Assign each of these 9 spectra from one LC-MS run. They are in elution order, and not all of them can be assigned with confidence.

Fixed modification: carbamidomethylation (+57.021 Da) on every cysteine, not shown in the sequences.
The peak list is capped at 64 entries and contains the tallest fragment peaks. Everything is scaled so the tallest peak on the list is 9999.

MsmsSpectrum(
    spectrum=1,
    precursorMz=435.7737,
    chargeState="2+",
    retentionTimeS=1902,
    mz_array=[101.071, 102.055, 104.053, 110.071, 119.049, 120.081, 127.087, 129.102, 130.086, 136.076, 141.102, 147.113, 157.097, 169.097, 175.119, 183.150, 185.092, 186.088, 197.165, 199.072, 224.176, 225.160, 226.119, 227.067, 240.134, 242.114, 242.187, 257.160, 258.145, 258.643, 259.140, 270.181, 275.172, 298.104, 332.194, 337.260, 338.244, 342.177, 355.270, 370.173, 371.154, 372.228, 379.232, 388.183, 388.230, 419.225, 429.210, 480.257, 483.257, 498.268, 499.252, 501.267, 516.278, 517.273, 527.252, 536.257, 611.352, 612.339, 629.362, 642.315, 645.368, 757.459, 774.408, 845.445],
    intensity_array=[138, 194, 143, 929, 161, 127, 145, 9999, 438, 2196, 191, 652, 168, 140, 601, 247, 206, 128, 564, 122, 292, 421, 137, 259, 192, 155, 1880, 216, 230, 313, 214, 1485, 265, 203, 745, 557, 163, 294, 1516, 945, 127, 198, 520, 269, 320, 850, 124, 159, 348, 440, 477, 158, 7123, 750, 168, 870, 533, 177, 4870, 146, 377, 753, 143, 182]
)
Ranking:
- LKLPSGQK (98%)
Calculated monoisotopic mass: 869.5335 Da | Error: -0.7 ppm | Neutral mass: 869.533 Da
Identified fragments: immonium Q at 101.071 | y(1)-H2O at 129.102 | y(1)-NH3 at 130.086 | y(1) at 147.113 | int(PS-CO) at 157.097 | int(PS) at 185.092 | int(GQ) at 186.088 | b(2)-H2O at 224.176 | b(2)-NH3 at 225.160 | int(PSG) at 242.114 | b(2) at 242.187 | y(2)-H2O at 257.160 | y(2)-NH3 at 258.145 | y(5)++ at 258.643 | b(5)++ at 270.181 | y(2) at 275.172 | y(3) at 332.194 | b(3)-H2O at 337.260 | b(3)-NH3 at 338.244 | b(3) at 355.270 | int(PSGQ) at 370.173 | y(7)++ at 379.232 | y(4) at 419.225 | y(5)-H2O at 498.268 | y(5)-NH3 at 499.252 | y(5) at 516.278 | y(6)-H2O at 611.352 | y(6)-NH3 at 612.339 | y(6) at 629.362 | y(7) at 757.459

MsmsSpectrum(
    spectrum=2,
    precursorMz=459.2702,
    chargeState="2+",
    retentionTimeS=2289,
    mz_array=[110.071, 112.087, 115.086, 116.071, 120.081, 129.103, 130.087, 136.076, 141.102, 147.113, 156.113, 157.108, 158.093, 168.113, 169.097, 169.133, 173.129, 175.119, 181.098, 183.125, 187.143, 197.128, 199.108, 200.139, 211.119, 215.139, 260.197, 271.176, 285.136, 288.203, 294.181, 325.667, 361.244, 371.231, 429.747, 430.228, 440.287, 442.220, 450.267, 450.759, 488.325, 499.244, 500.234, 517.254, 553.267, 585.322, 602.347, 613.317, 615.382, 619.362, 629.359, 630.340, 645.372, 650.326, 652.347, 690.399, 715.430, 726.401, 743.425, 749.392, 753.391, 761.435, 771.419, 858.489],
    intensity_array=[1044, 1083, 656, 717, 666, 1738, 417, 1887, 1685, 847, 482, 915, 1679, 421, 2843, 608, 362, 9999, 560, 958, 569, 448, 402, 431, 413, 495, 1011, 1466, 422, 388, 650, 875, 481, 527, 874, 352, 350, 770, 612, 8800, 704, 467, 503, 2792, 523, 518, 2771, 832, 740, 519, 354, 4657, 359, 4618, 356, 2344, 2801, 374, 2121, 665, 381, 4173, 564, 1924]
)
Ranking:
- RAAMSILR (99%)
Calculated monoisotopic mass: 916.5277 Da | Error: -2.0 ppm | Neutral mass: 916.526 Da
Identified fragments: immonium R-NH3 at 112.087 | y(1)-H2O at 157.108 | y(1)-NH3 at 158.093 | y(1) at 175.119 | b(2)-NH3 at 211.119 | y(2)-NH3 at 271.176 | y(2) at 288.203 | b(4) at 430.228 | precursor-H2O++ at 450.267 | precursor-NH3++ at 450.759 | y(4) at 488.325 | b(5)-H2O at 499.244 | b(5)-NH3 at 500.234 | b(5) at 517.254 | a(6) at 602.347 | b(6)-NH3 at 613.317 | y(5) at 619.362 | b(6) at 630.340 | y(6) at 690.399 | a(7) at 715.430 | b(7)-NH3 at 726.401 | b(7) at 743.425 | y(7) at 761.435

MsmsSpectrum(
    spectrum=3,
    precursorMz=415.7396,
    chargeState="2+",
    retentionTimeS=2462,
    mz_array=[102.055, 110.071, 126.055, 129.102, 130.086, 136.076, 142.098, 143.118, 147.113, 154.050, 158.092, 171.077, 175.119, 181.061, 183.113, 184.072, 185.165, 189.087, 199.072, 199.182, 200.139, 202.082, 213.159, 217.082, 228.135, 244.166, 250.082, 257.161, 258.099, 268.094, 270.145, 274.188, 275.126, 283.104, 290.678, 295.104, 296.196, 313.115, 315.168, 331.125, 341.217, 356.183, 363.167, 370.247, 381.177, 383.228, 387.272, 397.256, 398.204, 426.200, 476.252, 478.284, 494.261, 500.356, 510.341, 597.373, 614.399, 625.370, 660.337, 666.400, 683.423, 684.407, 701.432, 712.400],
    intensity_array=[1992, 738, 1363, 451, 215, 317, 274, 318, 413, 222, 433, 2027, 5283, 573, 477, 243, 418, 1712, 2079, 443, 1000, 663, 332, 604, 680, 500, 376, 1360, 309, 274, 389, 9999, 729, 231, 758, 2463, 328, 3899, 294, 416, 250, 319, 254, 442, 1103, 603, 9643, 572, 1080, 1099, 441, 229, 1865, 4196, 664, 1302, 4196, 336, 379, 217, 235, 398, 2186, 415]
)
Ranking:
- ESNLIVR (95%)
Calculated monoisotopic mass: 829.4658 Da | Error: -1.3 ppm | Neutral mass: 829.465 Da
Identified fragments: a(1) at 102.055 | y(1)-NH3 at 158.092 | y(1) at 175.119 | int(SN-H2O) at 184.072 | int(IV-CO) at 185.165 | a(2) at 189.087 | b(2)-H2O at 199.072 | int(NL-CO) at 200.139 | int(SN) at 202.082 | int(IV) at 213.159 | b(2) at 217.082 | int(NL) at 228.135 | y(2)-NH3 at 257.161 | y(2) at 274.188 | b(3)-H2O at 313.115 | int(SNL) at 315.168 | b(3) at 331.125 | int(NLI) at 341.217 | y(3)-NH3 at 370.247 | y(3) at 387.272 | b(4)-H2O at 426.200 | y(4) at 500.356 | y(5)-NH3 at 597.373 | y(5) at 614.399 | y(6)-H2O at 683.423 | y(6)-NH3 at 684.407 | y(6) at 701.432

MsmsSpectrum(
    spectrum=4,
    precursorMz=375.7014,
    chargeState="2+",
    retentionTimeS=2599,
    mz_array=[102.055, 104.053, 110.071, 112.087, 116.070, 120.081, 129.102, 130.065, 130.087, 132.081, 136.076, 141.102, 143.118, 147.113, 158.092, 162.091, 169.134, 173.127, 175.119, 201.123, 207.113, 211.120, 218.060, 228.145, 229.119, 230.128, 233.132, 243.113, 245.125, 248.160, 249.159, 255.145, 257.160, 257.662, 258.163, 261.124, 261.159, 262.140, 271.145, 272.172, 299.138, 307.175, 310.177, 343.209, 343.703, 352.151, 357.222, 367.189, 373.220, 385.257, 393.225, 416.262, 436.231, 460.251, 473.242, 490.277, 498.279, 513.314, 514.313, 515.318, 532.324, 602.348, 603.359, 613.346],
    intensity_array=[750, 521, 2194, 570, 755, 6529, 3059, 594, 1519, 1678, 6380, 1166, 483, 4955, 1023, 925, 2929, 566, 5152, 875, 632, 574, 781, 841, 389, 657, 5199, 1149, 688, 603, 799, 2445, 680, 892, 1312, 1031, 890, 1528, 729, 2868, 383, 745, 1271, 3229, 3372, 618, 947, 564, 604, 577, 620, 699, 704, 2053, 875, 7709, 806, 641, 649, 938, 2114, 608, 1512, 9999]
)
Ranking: none found
Neutral mass: 749.388 Da

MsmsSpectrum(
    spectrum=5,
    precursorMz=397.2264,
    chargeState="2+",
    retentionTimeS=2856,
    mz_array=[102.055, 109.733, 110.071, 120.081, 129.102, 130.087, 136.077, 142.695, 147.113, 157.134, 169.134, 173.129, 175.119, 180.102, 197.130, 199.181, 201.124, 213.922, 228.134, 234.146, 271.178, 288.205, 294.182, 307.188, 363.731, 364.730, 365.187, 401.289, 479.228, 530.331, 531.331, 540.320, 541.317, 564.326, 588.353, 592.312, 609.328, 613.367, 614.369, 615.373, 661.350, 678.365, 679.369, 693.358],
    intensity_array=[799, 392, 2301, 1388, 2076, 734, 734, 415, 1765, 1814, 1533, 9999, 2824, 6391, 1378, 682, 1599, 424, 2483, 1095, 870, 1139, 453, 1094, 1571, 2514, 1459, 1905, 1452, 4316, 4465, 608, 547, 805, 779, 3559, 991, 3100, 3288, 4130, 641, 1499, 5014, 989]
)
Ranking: no peptide assigned
Neutral mass: 792.438 Da

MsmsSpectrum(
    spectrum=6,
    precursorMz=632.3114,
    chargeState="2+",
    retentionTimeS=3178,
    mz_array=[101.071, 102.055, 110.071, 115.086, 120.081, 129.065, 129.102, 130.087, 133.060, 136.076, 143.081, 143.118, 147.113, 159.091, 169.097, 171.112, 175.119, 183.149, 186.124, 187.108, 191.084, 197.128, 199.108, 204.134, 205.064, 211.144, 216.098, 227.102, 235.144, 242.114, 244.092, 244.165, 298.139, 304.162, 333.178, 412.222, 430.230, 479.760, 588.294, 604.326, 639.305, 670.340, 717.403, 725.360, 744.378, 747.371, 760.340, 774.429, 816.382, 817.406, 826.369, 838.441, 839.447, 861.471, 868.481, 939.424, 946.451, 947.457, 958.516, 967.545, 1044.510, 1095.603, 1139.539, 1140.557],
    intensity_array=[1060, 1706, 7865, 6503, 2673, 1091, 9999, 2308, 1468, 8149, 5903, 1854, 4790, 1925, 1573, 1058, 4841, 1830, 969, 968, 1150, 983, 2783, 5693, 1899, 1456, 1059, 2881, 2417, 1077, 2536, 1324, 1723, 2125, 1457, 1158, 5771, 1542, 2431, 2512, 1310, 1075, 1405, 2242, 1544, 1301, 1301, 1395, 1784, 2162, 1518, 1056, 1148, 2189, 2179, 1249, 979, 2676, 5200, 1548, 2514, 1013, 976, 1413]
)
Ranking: no confident match
Neutral mass: 1262.608 Da

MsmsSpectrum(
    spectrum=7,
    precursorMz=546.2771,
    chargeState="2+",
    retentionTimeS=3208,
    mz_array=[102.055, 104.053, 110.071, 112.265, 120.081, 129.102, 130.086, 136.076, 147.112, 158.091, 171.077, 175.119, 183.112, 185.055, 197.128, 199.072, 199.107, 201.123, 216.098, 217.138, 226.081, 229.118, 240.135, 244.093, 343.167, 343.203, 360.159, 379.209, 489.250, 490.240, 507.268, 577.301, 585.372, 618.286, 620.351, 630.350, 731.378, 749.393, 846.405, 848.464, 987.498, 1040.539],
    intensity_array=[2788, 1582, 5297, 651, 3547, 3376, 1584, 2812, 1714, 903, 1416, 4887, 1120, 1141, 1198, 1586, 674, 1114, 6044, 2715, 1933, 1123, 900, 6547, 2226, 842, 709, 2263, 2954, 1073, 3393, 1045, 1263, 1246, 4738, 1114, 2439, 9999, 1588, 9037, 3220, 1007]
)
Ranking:
- NEVELQGFR (99%)
Calculated monoisotopic mass: 1090.5407 Da | Error: -1.0 ppm | Neutral mass: 1090.540 Da
Identified fragments: immonium E at 102.055 | immonium F at 120.081 | y(1)-NH3 at 158.091 | y(1) at 175.119 | int(EV-CO) at 201.123 | a(2) at 216.098 | b(2)-H2O at 226.081 | int(EV) at 229.118 | b(2) at 244.093 | y(3) at 379.209 | y(4)-NH3 at 490.240 | y(4) at 507.268 | y(5) at 620.351 | y(6)-H2O at 731.378 | y(6) at 749.393 | y(7) at 848.464

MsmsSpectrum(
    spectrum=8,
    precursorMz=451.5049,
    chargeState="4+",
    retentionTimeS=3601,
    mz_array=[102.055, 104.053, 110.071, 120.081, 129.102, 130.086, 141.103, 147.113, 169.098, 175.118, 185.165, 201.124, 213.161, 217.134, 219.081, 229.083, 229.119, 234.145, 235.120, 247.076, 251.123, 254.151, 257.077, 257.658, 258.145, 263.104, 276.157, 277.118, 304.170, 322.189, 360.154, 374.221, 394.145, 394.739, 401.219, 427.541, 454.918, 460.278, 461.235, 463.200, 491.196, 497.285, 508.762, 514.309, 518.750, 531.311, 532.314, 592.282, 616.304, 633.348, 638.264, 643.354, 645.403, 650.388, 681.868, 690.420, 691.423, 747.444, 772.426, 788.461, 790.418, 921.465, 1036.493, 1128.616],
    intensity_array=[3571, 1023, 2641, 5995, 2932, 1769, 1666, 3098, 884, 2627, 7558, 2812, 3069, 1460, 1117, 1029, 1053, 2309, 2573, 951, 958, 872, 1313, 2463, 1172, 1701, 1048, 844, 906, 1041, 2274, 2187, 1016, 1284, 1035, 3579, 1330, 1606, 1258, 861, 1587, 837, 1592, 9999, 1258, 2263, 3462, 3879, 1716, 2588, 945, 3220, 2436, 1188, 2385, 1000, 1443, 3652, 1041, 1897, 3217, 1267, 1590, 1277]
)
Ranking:
- VIVEPHMLHPGVFISK (95%)
Calculated monoisotopic mass: 1801.9913 Da | Error: -0.4 ppm | Neutral mass: 1801.990 Da
Identified fragments: immonium E at 102.055 | immonium M at 104.053 | immonium H at 110.071 | immonium F at 120.081 | y(1)-H2O at 129.102 | y(1)-NH3 at 130.086 | y(1) at 147.113 | a(2) at 185.165 | b(2) at 213.161 | y(2) at 234.145 | int(PGV) at 254.151 | y(7)++ at 374.221 | int(PGVF) at 401.219 | y(12)+++ at 454.918 | int(PHMLH) at 616.304 | y(11)++ at 633.348 | y(6) at 650.388 | y(12)++ at 681.868 | y(7) at 747.444 | y(10) at 1128.616

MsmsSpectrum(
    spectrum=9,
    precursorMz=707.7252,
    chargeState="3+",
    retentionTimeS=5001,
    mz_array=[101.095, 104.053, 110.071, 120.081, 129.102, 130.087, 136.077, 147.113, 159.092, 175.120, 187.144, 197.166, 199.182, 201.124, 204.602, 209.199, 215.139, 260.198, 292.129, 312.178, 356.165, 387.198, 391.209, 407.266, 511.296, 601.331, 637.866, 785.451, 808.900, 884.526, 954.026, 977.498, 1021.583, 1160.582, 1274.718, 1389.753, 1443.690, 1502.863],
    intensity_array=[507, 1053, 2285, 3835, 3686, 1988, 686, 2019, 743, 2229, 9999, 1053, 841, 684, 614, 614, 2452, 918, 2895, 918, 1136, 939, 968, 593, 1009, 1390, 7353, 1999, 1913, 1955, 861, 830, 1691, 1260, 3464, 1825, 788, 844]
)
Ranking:
- TISGFIIDPGVHVAITIPDR (90%)
Calculated monoisotopic mass: 2120.1630 Da | Error: -4.3 ppm | Neutral mass: 2120.154 Da
Identified fragments: immonium H at 110.071 | immonium F at 120.081 | y(1) at 175.120 | a(2) at 187.144 | int(IS) at 201.124 | b(2) at 215.139 | int(SGF) at 292.129 | y(3) at 387.198 | int(PGVH) at 391.209 | y(9)++ at 511.296 | y(5) at 601.331 | y(12)++ at 637.866 | y(7) at 785.451 | y(8) at 884.526 | y(18)++ at 954.026 | y(9) at 1021.583 | y(12) at 1274.718 | y(13) at 1389.753 | b(15)-H2O at 1502.863

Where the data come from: Sample details: organism: Blastocrithidia nonstop; strain: p57; material: cells; extract: tryptic peptides (FASP). Proteins were cut into peptides with trypsin. Run on LTQ Orbitrap Elite, fragmented with HCD.